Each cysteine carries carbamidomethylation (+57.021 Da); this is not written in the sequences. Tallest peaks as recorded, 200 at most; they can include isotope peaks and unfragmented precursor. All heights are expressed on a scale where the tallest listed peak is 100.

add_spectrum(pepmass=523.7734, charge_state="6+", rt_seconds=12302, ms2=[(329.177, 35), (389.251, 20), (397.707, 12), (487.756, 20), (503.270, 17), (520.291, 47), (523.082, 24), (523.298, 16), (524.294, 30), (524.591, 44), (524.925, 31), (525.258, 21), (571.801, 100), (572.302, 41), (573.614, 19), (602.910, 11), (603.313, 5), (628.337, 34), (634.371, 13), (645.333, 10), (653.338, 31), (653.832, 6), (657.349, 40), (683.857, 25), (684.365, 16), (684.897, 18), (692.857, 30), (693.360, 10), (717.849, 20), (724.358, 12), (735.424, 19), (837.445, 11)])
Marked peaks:
mz,ion
389.251,y3 +LTR
520.291,y4 +M
657.349,y5 +H
329.177,y5^2+
397.707,y6^2+ +H
653.338,y11^2+
717.849,y12^2+ +E
573.614,y14^3+ +FH
503.270,b9^2+
645.333,b12-NH3^2+
Potential peptides:
1) KPALLTHDEVTTLFHEFGHGLHHMLTR: 0.90
Modifications: none; Elemental formula: C142H217N41O38S; Calculated mass: 3136.6029 Da; Precursor error: -2.0 ppm; Bonds covered: 8 of 26; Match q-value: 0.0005; From protein: oligopeptidase A (prlC, Q88RN3); Location: 456-482; Species: Pseudomonas putida; Neutral mass: 3136.597 Da; Stretches of unproven order: K1-E9, V10-L13, F14-H15, F17-L21, L25-R27

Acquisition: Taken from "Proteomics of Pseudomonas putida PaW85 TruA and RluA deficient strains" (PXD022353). Material from Pseudomonas putida KT2440 was analysed. Experimental condition: strain: PaW85 (KT2440 isogenic); material: whole cells; genotype: rluA deletion; medium: M9 glucose + casamino acids; time: mid-log phase. Peptides were generated by digestion with trypsin. Measured on LTQ Orbitrap XL.